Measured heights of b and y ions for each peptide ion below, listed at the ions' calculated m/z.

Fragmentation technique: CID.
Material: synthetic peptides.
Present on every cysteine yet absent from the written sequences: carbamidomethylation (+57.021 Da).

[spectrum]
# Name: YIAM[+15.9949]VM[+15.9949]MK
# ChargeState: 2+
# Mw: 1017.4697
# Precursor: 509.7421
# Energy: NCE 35
147.11 | 0.006 "y1" / 277.15 | 0.229 "b2" / 278.15 | 0.025 "y2" / 336.15 | 0.001 "y5++" /
348.19 | 0.033 "b3" / 371.67 | 0.053 "y6++" / 425.19 | 0.047 "y3" / 428.21 | 0.018 "y7++" /
495.23 | 0.032 "b4" / 524.26 | 0.042 "y4" / 594.30 | 0.036 "b5" / 671.29 | 0.083 "y5" /
741.33 | 0.002 "b6" / 742.33 | 1.000 "y6" / 855.41 | 0.027 "y7" / 872.37 | 0.059 "b7"

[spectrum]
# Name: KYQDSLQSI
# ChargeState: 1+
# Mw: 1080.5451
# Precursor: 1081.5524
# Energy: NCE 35
347.19 | 0.014 "y3" / 420.22 | 0.059 "b3" / 535.25 | 0.548 "b4" / 622.28 | 0.106 "b5" /
662.34 | 0.005 "y6" / 735.37 | 0.658 "b6" / 790.39 | 0.089 "y7" / 863.43 | 1.000 "b7" /
950.46 | 0.684 "b8" / 953.46 | 0.140 "y8"

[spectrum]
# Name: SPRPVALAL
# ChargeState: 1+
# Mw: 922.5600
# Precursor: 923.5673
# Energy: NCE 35
316.22 | 0.006 "y3" / 341.19 | 0.169 "b3" / 438.25 | 0.055 "b4" / 486.33 | 0.017 "y5" /
537.31 | 0.123 "b5" / 583.38 | 0.236 "y6" / 608.35 | 0.077 "b6" / 721.44 | 0.387 "b7" /
739.48 | 1.000 "y7" / 792.47 | 0.940 "b8" / 836.54 | 0.144 "y8"

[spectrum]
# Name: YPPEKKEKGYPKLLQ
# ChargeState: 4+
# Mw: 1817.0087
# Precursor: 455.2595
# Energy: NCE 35
147.08 | 0.017 "y1" / 248.47 | 0.001 "b6+++" / 260.16 | 0.005 "y2" / 261.12 | 0.067 "b2" /
291.49 | 0.002 "b7+++" / 299.70 | 0.029 "y5++" / 308.16 | 0.003 "b5++" / 316.20 | 0.001 "y8+++" /
334.19 | 0.001 "b8+++" / 353.19 | 0.004 "b9+++" / 358.18 | 0.002 "b3" / 359.21 | 0.002 "y9+++" /
372.21 | 0.002 "b6++" / 373.24 | 0.012 "y3" / 381.23 | 0.002 "y6++" / 401.91 | 0.024 "y10+++" /
407.55 | 0.039 "b10+++" / 439.90 | 0.027 "b11+++" / 444.61 | 0.355 "y11+++" / 473.79 | 0.003 "y8++" /
482.60 | 0.003 "b12+++" / 487.22 | 0.062 "b4" / 500.78 | 0.008 "b8++" / 501.34 | 0.010 "y4" /
519.97 | 1.000 "y13+++" / 520.29 | 1.000 "b13+++" / 529.29 | 0.021 "b9++" / 538.31 | 0.006 "y9++" /
552.32 | 0.939 "y14+++" / 557.99 | 0.118 "b14+++" / 598.39 | 0.039 "y5" / 602.36 | 0.025 "y10++" /
610.82 | 0.017 "b10++" / 615.31 | 0.004 "b5" / 666.41 | 0.011 "y11++" / 723.39 | 0.013 "b12++" /
730.93 | 0.007 "y12++" / 743.41 | 0.001 "b6" / 761.46 | 0.003 "y6" / 779.45 | 0.015 "y13++" /
779.94 | 0.009 "b13++" / 818.48 | 0.007 "y7" / 827.98 | 0.001 "y14++" / 836.48 | 0.001 "b14++" /
872.45 | 0.001 "b7" / 946.57 | 0.001 "y8" / 1000.55 | 0.001 "b8" / 1057.57 | 0.001 "b9" /
1203.71 | 0.001 "y10"

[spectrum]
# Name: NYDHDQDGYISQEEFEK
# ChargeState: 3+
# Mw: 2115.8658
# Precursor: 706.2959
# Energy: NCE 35
212.12 | 0.008 "y3++" / 265.60 | 0.002 "b4++" / 276.16 | 0.074 "y2" / 278.11 | 0.033 "b2" /
323.12 | 0.014 "b5++" / 341.16 | 0.005 "y5++" / 387.15 | 0.027 "b6++" / 393.14 | 0.023 "b3" /
405.19 | 0.047 "y6++" / 423.22 | 0.158 "y3" / 444.66 | 0.026 "b7++" / 448.70 | 0.142 "y7++" /
473.17 | 0.049 "b8++" / 505.25 | 0.395 "y8++" / 530.20 | 0.027 "b4" / 552.27 | 0.179 "y4" /
554.70 | 0.231 "b9++" / 611.24 | 0.565 "b10++" / 615.29 | 0.048 "y10++" / 645.23 | 0.064 "b5" /
654.76 | 0.210 "b11++" / 672.80 | 0.050 "y11++" / 681.31 | 0.267 "y5" / 736.83 | 0.036 "y12++" /
773.28 | 0.033 "b6" / 783.31 | 0.150 "b13++" / 794.34 | 0.015 "y13++" / 809.37 | 0.241 "y6" /
847.83 | 0.141 "b14++" / 862.87 | 0.023 "y14++" / 888.31 | 0.061 "b7" / 896.40 | 1.000 "y7" /
920.39 | 0.061 "y15++" / 921.37 | 0.067 "b15++" / 945.33 | 0.070 "b8" / 985.89 | 0.256 "b16++" /
1009.48 | 0.253 "y8" / 1108.40 | 0.502 "b9" / 1172.55 | 0.021 "y9" / 1221.48 | 0.138 "b10" /
1229.57 | 0.005 "y10" / 1308.51 | 0.012 "b11" / 1344.60 | 0.005 "y11" / 1436.57 | 0.001 "b12" /
1565.61 | 0.003 "b13"

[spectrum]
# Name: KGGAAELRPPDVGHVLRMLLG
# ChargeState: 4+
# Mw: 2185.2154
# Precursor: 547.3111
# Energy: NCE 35
186.12 | 0.010 "b2" / 189.12 | 0.058 "y2" / 193.11 | 0.001 "b5++" / 243.15 | 0.008 "b3" /
261.82 | 0.003 "b8+++" / 294.17 | 0.059 "b9+++" / 295.18 | 0.013 "y5++" / 302.21 | 0.007 "y3" /
313.52 | 0.007 "y8+++" / 314.18 | 0.015 "b7++" / 314.18 | 0.015 "b4" / 326.52 | 0.007 "b10+++" /
332.53 | 0.009 "y9+++" / 365.55 | 0.022 "y10+++" / 385.22 | 0.021 "b5" / 392.23 | 0.044 "b8++" /
401.25 | 0.026 "y7++" / 403.90 | 0.017 "y11+++" / 433.25 | 0.016 "y4" / 436.25 | 0.003 "y12+++" /
440.75 | 0.060 "b9++" / 462.58 | 0.369 "b14+++" / 469.78 | 0.377 "y8++" / 489.28 | 0.106 "b10++" /
498.29 | 0.089 "y9++" / 514.26 | 0.295 "b6" / 520.63 | 0.039 "y14+++" / 533.30 | 0.191 "b16+++" /
546.79 | 0.001 "b11++" / 547.83 | 0.004 "y10++" / 558.33 | 1.000 "y15+++" / 585.33 | 0.048 "b17+++" /
589.35 | 0.102 "y5" / 596.33 | 0.033 "b12++" / 601.34 | 0.011 "y16+++" / 605.34 | 0.031 "y11++" /
624.84 | 0.460 "b13++" / 625.02 | 0.460 "y17+++" / 627.35 | 0.047 "b7" / 648.70 | 0.030 "y18+++" /
653.87 | 0.021 "y12++" / 693.37 | 0.212 "b14++" / 702.40 | 0.714 "y13++" / 702.43 | 0.714 "y6" /
704.40 | 0.172 "b20+++" / 742.90 | 0.057 "b15++" / 780.45 | 0.041 "y14++" / 783.45 | 0.063 "b8" /
799.44 | 0.008 "b16++" / 801.50 | 0.365 "y7" / 836.99 | 0.043 "y15++" / 877.49 | 0.001 "b17++" /
880.50 | 0.004 "b9" / 901.51 | 0.018 "y16++" / 937.03 | 0.047 "y17++" / 938.56 | 0.019 "y8" /
972.55 | 0.003 "y18++" / 977.55 | 0.003 "b10" / 995.58 | 0.017 "y9" / 999.56 | 0.003 "b19++" /
1029.57 | 0.001 "y20++" / 1092.58 | 0.002 "b11" / 1094.65 | 0.004 "y10" / 1209.68 | 0.001 "y11" /
1248.67 | 0.001 "b13" / 1306.73 | 0.001 "y12"

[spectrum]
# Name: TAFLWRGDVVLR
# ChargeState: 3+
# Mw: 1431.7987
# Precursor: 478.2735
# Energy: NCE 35
173.09 | 0.586 "b2" / 175.12 | 0.021 "y1" / 194.14 | 0.003 "y3++" / 243.67 | 0.013 "y4++" /
288.20 | 0.023 "y2" / 301.19 | 0.001 "y5++" / 320.16 | 0.312 "b3" / 329.70 | 0.004 "y6++" /
387.27 | 0.078 "y3" / 388.22 | 0.213 "b6++" / 407.75 | 0.114 "y7++" / 416.73 | 0.018 "b7++" /
433.24 | 0.184 "b4" / 474.24 | 0.001 "b8++" / 486.34 | 0.073 "y4" / 500.79 | 0.956 "y8++" /
523.77 | 0.051 "b9++" / 557.33 | 1.000 "y9++" / 573.31 | 0.018 "b10++" / 601.37 | 0.024 "y5" /
619.32 | 0.025 "b5" / 658.39 | 0.124 "y6" / 666.38 | 0.239 "y11++" / 775.42 | 0.037 "b6" /
832.45 | 0.002 "b7" / 947.47 | 0.006 "b8" / 1000.57 | 0.001 "y8" / 1046.54 | 0.002 "b9" /
1145.61 | 0.001 "b10"

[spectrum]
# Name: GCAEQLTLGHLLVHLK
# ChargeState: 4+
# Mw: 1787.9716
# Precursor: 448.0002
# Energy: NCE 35
147.11 | 0.001 "y1" / 166.11 | 0.001 "y4+++" / 199.13 | 0.004 "y3++" / 203.81 | 0.001 "y5+++" /
218.06 | 0.142 "b2" / 260.20 | 0.009 "y2" / 287.19 | 0.002 "y7+++" / 289.10 | 0.035 "b3" /
305.21 | 0.004 "y5++" / 306.20 | 0.004 "y8+++" / 343.89 | 0.020 "y9+++" / 361.75 | 0.024 "y6++" /
377.57 | 0.163 "y10+++" / 397.26 | 0.006 "y3" / 415.27 | 0.076 "y11+++" / 418.14 | 0.047 "b4" /
430.28 | 0.075 "y7++" / 457.95 | 0.016 "y12+++" / 458.79 | 0.229 "y8++" / 496.32 | 0.022 "y4" /
500.97 | 0.045 "y13+++" / 510.60 | 0.005 "b14+++" / 515.33 | 0.463 "y9++" / 524.65 | 0.287 "y14+++" /
534.25 | 0.014 "b10++" / 546.20 | 0.231 "b5" / 548.30 | 0.042 "b15+++" / 565.86 | 1.000 "y10++" /
590.79 | 0.007 "b11++" / 609.41 | 0.014 "y5" / 622.40 | 0.198 "y11++" / 647.33 | 0.002 "b12++" /
659.28 | 0.073 "b6" / 686.43 | 0.060 "y12++" / 722.49 | 0.008 "y6" / 750.95 | 0.001 "y13++" /
760.33 | 0.013 "b7" / 786.47 | 0.001 "y14++" / 873.41 | 0.001 "b8" / 916.57 | 0.001 "y8"

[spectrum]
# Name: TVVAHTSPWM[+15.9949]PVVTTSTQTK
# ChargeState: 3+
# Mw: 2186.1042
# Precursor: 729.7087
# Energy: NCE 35
239.14 | 0.005 "y4++" / 248.16 | 0.013 "y2" / 282.65 | 0.001 "y5++" / 300.19 | 0.005 "b3" /
305.17 | 0.002 "b6++" / 333.18 | 0.015 "y6++" / 348.69 | 0.002 "b7++" / 371.23 | 0.014 "b4" /
376.22 | 0.014 "y3" / 397.21 | 0.035 "b8++" / 433.23 | 0.011 "y8++" / 477.27 | 0.080 "y4" /
482.77 | 0.007 "y9++" / 490.25 | 0.048 "b9++" / 508.29 | 0.025 "b5" / 531.30 | 0.500 "y10++" /
563.77 | 0.646 "b10++" / 564.30 | 0.614 "y5" / 604.81 | 0.199 "y11++" / 609.34 | 0.026 "b6" /
612.30 | 0.059 "b11++" / 661.83 | 0.434 "b12++" / 665.35 | 0.163 "y6" / 696.37 | 0.123 "b7" /
697.85 | 0.111 "y12++" / 711.37 | 0.540 "b13++" / 746.38 | 0.104 "y13++" / 761.89 | 0.097 "b14++" /
766.39 | 0.330 "y7" / 793.42 | 0.014 "b8" / 812.41 | 0.045 "b15++" / 840.42 | 0.023 "y15++" /
855.93 | 0.013 "b16++" / 865.46 | 0.399 "y8" / 906.45 | 0.031 "b17++" / 908.95 | 0.029 "y16++" /
944.47 | 0.026 "y17++" / 964.53 | 0.041 "y9" / 979.50 | 0.152 "b9" / 994.00 | 0.088 "y18++" /
1021.01 | 0.056 "b19++" / 1043.54 | 0.045 "y19++" / 1061.58 | 1.000 "y10" / 1126.54 | 0.419 "b10" /
1208.62 | 0.011 "y11" / 1322.66 | 0.006 "b12" / 1421.72 | 0.001 "b13" / 1491.75 | 0.001 "y13"